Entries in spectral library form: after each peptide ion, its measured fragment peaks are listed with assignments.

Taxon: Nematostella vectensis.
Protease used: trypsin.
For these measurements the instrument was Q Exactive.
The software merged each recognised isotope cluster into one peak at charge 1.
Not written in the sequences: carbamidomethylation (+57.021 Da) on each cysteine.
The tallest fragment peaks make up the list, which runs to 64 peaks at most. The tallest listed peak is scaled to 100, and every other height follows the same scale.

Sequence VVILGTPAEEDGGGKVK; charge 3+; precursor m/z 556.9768
120.081;15.7
129.102;34.9 "y1-H2O"
130.086;9.3 "y1-NH3"
136.076;67.7
147.113;17.1 "y1"
169.097;5.7
171.149;35.6 "a2"
175.119;14.4
182.129;5.4
183.113;5.8
193.097;11.2
199.144;29.6 "b2"
199.181;13.7
200.138;9.4
207.113;10.4
209.104;6.2
212.103;5.2
227.175;7.7
228.134;7.4
238.119;5.5
244.166;5.9
249.160;44.7
277.154;14.9
294.181;14.9
296.135;12.0
303.213;18.5
312.228;9.1 "b3"
341.155;5.6
367.171;6.2
472.289;10.4
515.331;6.5
545.339;6.1 "y6"
548.797;10.5
670.347;10.6 "y14-H2O++"
686.361;9.3
696.847;15.0
707.325;7.6
753.398;19.7 "b16-NH3++"
759.403;12.2
773.479;7.7
774.402;17.9
789.412;5.8 "y8"
800.378;5.8
852.466;17.2
858.477;8.6
867.465;6.4
887.492;15.2
918.461;5.1 "y9"
1044.542;11.6
1068.531;6.0 "y11-H2O"
1086.543;100.0 "y11"
1096.520;13.2
1158.580;17.5
1169.580;6.4 "y12-H2O"
1226.601;11.5 "y13-H2O"
1229.624;16.3
1244.610;22.1 "y13"
1305.705;16.1
1357.687;14.5 "y14"
1393.677;18.6
1452.766;7.6 "y15-H2O"
1470.766;9.0 "y15"
1495.749;10.5
1513.812;9.9
Match probability: 99%

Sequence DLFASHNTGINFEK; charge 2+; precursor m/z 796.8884
110.072;12.8 "imm H"
120.081;50.6 "imm F"
129.102;20.4 "y1-H2O"
130.086;13.7 "y1-NH3"
136.075;3.8
147.113;18.3 "y1"
175.118;3.8
191.117;1.7 "int(FA-CO)"
201.123;28.7 "a2"
219.112;3.2 "int(FA)"
225.098;4.9 "int(SH)"
229.118;28.0 "b2"
240.133;3.2
244.164;1.5
252.108;1.7 "int(HN)"
258.145;10.3 "y2-H2O"
262.117;1.6 "int(NF)"
276.155;11.0 "y2"
331.164;4.7
360.190;2.9
376.186;22.1 "b3"
389.121;1.6
391.158;2.3 "int(NFE)"
423.224;11.5 "y3"
447.222;3.8 "b4"
457.186;1.5
474.211;2.3
520.239;2.9 "y4-NH3"
537.267;13.4 "y4"
595.189;9.8
610.294;3.3
653.303;3.7 "b6-H2O"
658.297;13.3
660.295;4.1
671.314;3.3 "b6"
707.374;7.2 "y6"
785.359;7.7 "b7"
789.375;3.7
808.421;9.6 "y7"
883.411;8.8
884.408;31.9
905.434;2.6 "y8-NH3"
922.461;22.0 "y8"
944.428;1.6
1041.496;2.6
1042.493;2.7 "y9-NH3"
1056.507;11.6 "b10"
1059.522;30.7 "y9"
1128.534;4.0 "y10-H2O"
1129.523;2.5 "y10-NH3"
1146.552;34.2 "y10"
1148.543;3.8
1170.553;13.0 "b11"
1199.564;2.6
1217.587;28.1 "y11"
1317.611;4.9 "b12"
1347.627;4.2 "y12-NH3"
1364.656;33.9 "y12"
1446.642;3.2
1477.739;11.1 "y13"
1557.728;2.4
1575.753;20.8
1592.763;100.0 "parent"
1884.855;6.6
Match probability: 99%

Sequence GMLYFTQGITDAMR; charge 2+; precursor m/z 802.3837
113.071;5.9
120.081;24.8 "imm F"
127.087;18.7
129.102;11.2
136.076;53.1 "imm Y"
147.112;3.6
155.082;25.6
159.092;4.1
161.075;15.6 "a2"
175.119;13.6 "y1"
183.149;4.4
189.069;44.0 "b2"
211.145;4.0
230.113;10.0 "int(TQ)"
233.129;10.3
244.093;3.9
244.166;20.7
249.160;16.4 "int(LY-CO)"
257.133;16.3
277.155;10.1 "int(LY)"
283.144;20.1 "int(YF-CO)"
290.118;8.8
290.151;4.3
302.153;51.5 "b3"
311.140;11.4 "int(YF)"
318.146;22.5
357.177;12.2
377.196;31.0 "y3"
404.199;11.9
408.192;4.8 "int(MLY)"
420.194;5.9
437.221;23.2 "y8-H2O++"
465.216;11.9 "b4"
492.225;5.2 "y4"
529.301;4.4
536.286;12.9
537.313;16.4
561.270;4.1 "y10-H2O++"
564.282;3.8
593.271;24.5 "y5"
628.344;4.9
634.285;33.0
666.382;23.7
706.356;11.8 "y6"
707.421;3.6
763.374;74.6 "y7"
791.396;3.6
841.393;8.5 "b7"
874.410;11.4 "y8-NH3"
891.432;35.3 "y8"
909.540;35.9
935.416;5.3
948.470;4.2
992.481;100.0 "y9"
1022.436;5.0
1038.582;20.1
1121.535;5.2 "y10-H2O"
1136.491;5.6
1137.648;14.0
1139.549;97.9 "y10"
1302.606;24.6 "y11"
1303.630;10.5
1415.697;3.8 "y12"
1601.818;88.0
Match probability: 99%

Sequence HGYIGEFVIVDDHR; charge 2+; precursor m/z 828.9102
120.081;4.6 "imm F"
129.103;19.9
147.113;3.3
167.093;4.7 "a2"
173.129;3.0
175.119;27.0 "y1"
178.053;2.8
183.113;4.0
195.088;46.2 "b2"
213.160;3.4 "int(VI)"
215.139;4.1
227.176;3.9
228.171;8.3
230.077;3.2
242.147;3.0
243.134;11.8
256.166;3.0
260.195;3.1
269.124;3.5
294.167;2.9 "y2-H2O"
312.141;4.1
312.177;100.0 "y2"
340.140;27.5 "b3-H2O"
358.151;39.5 "b3"
413.215;3.5
427.205;10.2 "y3"
439.256;8.7
443.239;11.5 "a4"
457.266;8.0
471.235;24.9 "b4"
512.283;8.4
542.357;3.0
552.336;8.9
570.350;9.8
603.316;9.8
625.361;3.0
629.294;2.8
641.295;3.4 "y5"
643.413;26.6
657.292;4.5 "b6"
706.381;3.0
754.381;8.7 "y6"
793.410;7.5
804.365;3.9 "b7"
812.423;11.2
813.403;3.6
853.454;9.3 "y7"
903.434;6.7 "b8"
940.473;2.9
942.442;2.8
988.477;3.6
1000.517;8.3 "y8"
1016.508;4.6 "b9"
1086.497;3.7
1098.552;6.6
1129.563;4.4 "y9"
1186.582;45.0 "y10"
1227.569;3.3
1299.665;18.0 "y11"
1345.646;18.8 "b12"
1462.728;4.6 "y12"
1463.745;7.7
1520.756;4.2
1638.802;22.6
Match probability: 99%